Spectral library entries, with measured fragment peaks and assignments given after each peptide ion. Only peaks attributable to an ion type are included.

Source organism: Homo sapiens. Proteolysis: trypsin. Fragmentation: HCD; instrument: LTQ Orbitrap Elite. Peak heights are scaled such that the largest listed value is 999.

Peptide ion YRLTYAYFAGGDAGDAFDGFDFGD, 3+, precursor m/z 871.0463
120.081 = 999 [imm(F)]
134.045 = 155 [y1]
136.076 = 231 [imm(Y)]
173.055 = 45 [y2-H2O]
177.102 = 48 [internal-GF-CO]
191.066 = 167 [y2]
191.116 = 23 [internal-FA-CO]
205.097 = 85 [internal-GF]
207.113 = 18 [internal-YA-CO]
219.113 = 32 [internal-FA]
230.077 = 27 [internal-GGD]
235.108 = 130 [internal-YA]
244.093 = 45 [internal-GDA]
263.103 = 102 [internal-FD]
283.144 = 23 [internal-YF-CO]
301.115 = 54 [internal-AGGD]
303.145 = 19 [b2-NH3]
311.139 = 16 [internal-YF]
320.125 = 110 [y3-H2O]
320.171 = 18 [b2]
334.140 = 16 [internal-DAF]
338.135 = 74 [y3]
382.175 = 17 [internal-AYF]
391.161 = 18 [internal-GDAF]
435.150 = 70 [y4-H2O]
439.198 = 16 [internal-YFAG]
466.235 = 18 [b7++]
534.302 = 28 [b4]
539.772 = 18 [b8++]
582.217 = 51 [y5-H2O]
669.371 = 17 [a5]
697.367 = 51 [b5]
740.410 = 33 [a6]
768.405 = 172 [b6]
811.370 = 20 [b15++]
903.474 = 76 [a7]
931.466 = 328 [b7]
1050.543 = 73 [a8]
1078.536 = 156 [b8]
1121.577 = 46 [a9]
1149.571 = 117 [b9]
1206.592 = 48 [b10]
1263.606 = 23 [b11]
1378.652 = 65 [b12]
1449.692 = 22 [b13]
1506.701 = 17 [b14]
1621.729 = 47 [b15]
Conf.: fairly confident

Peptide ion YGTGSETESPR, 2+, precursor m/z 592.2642
131.081 = 49 [internal-GT-CO]
136.076 = 999 [imm(Y)]
141.065 = 24 [internal-GT-H2O]
159.076 = 120 [internal-GT]
175.119 = 49 [y1]
193.097 = 116 [a2]
198.087 = 50 [internal-GTG-H2O]
216.097 = 24 [internal-GTG]
217.082 = 28 [internal-SE]
221.092 = 309 [b2]
228.098 = 33 [internal-TGS-H2O]
246.108 = 24 [internal-TGS]
255.146 = 67 [y2-NH3]
272.172 = 141 [y2]
322.139 = 53 [b3]
341.192 = 25 [y3-H2O]
342.176 = 22 [y3-NH3]
359.203 = 227 [y3]
361.151 = 26 [b4-H2O]
394.182 = 46 [y7-H2O++]
422.696 = 50 [y8-H2O++]
448.179 = 28 [b5-H2O]
473.216 = 138 [y9-H2O++]
488.246 = 162 [y4]
501.727 = 215 [y10-H2O++]
583.256 = 63 [p-H2O++]
589.293 = 465 [y5]
700.323 = 53 [y6-H2O]
718.336 = 294 [y6]
787.353 = 40 [y7-H2O]
805.369 = 388 [y7]
844.375 = 65 [y8-H2O]
862.389 = 654 [y8]
945.430 = 40 [y9-H2O]
963.436 = 271 [y9]
1002.446 = 111 [y10-H2O]
1020.458 = 500 [y10]
Conf.: confident

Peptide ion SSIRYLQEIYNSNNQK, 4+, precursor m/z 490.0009
129.102 = 133 [y1-H2O]
130.086 = 65 [y1-NH3]
136.075 = 999 [imm(Y)]
147.076 = 117 [a2]
147.112 = 69 [y1]
157.061 = 26 [b2-H2O]
175.071 = 73 [b2]
202.082 = 33 [internal-NS]
230.113 = 26 [internal-QE-CO]
243.108 = 34 [internal-NQ]
258.108 = 47 [internal-QE]
258.145 = 83 [y2-NH3]
275.171 = 35 [y2]
278.114 = 47 [internal-YN]
372.187 = 35 [y3-NH3]
389.214 = 83 [y3]
415.727 = 39 [b7-H2O++]
424.734 = 57 [b7++]
444.254 = 48 [b4]
480.247 = 32 [b8-H2O++]
486.230 = 30 [y4-NH3]
503.258 = 112 [y4]
590.291 = 196 [y5]
607.316 = 99 [b5]
686.317 = 38 [y6-H2O]
687.307 = 101 [y6-NH3]
704.332 = 182 [y6]
720.408 = 155 [b6]
848.464 = 154 [b7]
850.359 = 80 [y7-NH3]
867.396 = 63 [y7]
949.511 = 46 [a8]
977.504 = 413 [b8]
1062.592 = 29 [a9]
1090.581 = 86 [b9]
Conf.: confident

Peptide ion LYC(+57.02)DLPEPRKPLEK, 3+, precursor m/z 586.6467
129.102 = 103 [y1-H2O]
130.086 = 70 [y1-NH3]
133.043 = 150 [imm(C(cam))]
136.076 = 999 [imm(Y)]
147.113 = 121 [y1]
199.107 = 37 [internal-PE-CO]
227.102 = 78 [internal-PE]
248.070 = 42 [internal-C(+57.02)D-CO]
249.160 = 685 [a2]
258.144 = 72 [y2-H2O]
276.065 = 412 [internal-C(+57.02)D]
276.155 = 73 [y2]
277.155 = 135 [b2]
324.100 = 59 [internal-YC(+57.02)]
389.149 = 185 [internal-C(+57.02)DL]
434.274 = 150 [y7++]
439.127 = 209 [internal-YC(+57.02)D]
486.290 = 75 [y4]
538.314 = 55 [y9-H2O++]
538.810 = 64 [y9-NH3++]
547.321 = 449 [y9++]
552.213 = 65 [b4]
594.859 = 44 [y10-H2O++]
603.865 = 347 [y10++]
661.377 = 162 [y11++]
721.438 = 124 [internal-PRKPLE]
732.388 = 63 [y12-H2O++]
741.393 = 658 [y12++]
814.417 = 33 [y13-NH3++]
822.925 = 221 [y13++]
849.527 = 30 [y7-H2O]
867.540 = 305 [y7]
1075.626 = 49 [y9-H2O]
1093.636 = 516 [y9]
Conf.: confident

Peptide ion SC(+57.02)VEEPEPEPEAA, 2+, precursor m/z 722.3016
133.043 = 38 [imm(C(cam))]
161.092 = 186 [y2]
199.108 = 337 [internal-EP-CO]
209.092 = 53 [internal-EP-H2O]
220.074 = 47 [a2]
227.103 = 999 [internal-EP]
229.119 = 75 [internal-VE]
248.070 = 366 [b2]
259.092 = 45 [internal-EE]
272.124 = 50 [y3-H2O]
290.136 = 27 [y3]
298.140 = 299 [internal-PEA]
324.155 = 78 [internal-PEP]
338.136 = 65 [internal-EEP-H2O]
347.138 = 208 [b3]
356.145 = 44 [internal-EEP]
358.162 = 79 [internal-VEE]
369.177 = 75 [y4-H2O]
387.187 = 726 [y4]
448.184 = 31 [a4]
453.198 = 403 [internal-EPEP]
458.170 = 34 [b4-H2O]
476.180 = 150 [b4]
485.186 = 27 [internal-EEPE]
518.189 = 26 [internal-C(+57.02)VEE]
524.236 = 74 [internal-PEPEA]
577.229 = 35 [a5]
587.213 = 47 [b5-H2O]
595.270 = 27 [y6-H2O]
605.224 = 148 [b5]
613.282 = 219 [y6]
679.292 = 72 [internal-PEPEPE]
702.279 = 43 [b6]
803.328 = 33 [a7]
813.305 = 30 [b7-H2O]
831.316 = 111 [b7]
839.383 = 95 [y8]
968.428 = 28 [y9]
1039.399 = 28 [b9-H2O]
1057.410 = 78 [b9]
Conf.: confident